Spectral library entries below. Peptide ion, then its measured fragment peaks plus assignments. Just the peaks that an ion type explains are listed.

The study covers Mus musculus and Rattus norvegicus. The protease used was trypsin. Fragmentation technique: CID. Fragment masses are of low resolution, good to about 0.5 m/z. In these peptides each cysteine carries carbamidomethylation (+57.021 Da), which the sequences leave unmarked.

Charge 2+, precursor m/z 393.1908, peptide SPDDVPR
157.07 120 a(2) or y(1)-H2O
175.08 40 y(1)
185.10 128 b(2)
272.15 203 y(2) or a(3)
282.06 72 b(3)-H2O
300.08 87 b(3)
340.65 56 y(6)-H2O++
349.65 999 y(6)++
371.20 101 y(3)
415.11 82 b(4)
468.30 21 y(4)-H2O
486.27 248 y(4)
496.21 28 b(5)-H2O
514.19 38 b(5)
601.30 501 y(5)
698.38 23 y(6)
ID confidence: 99%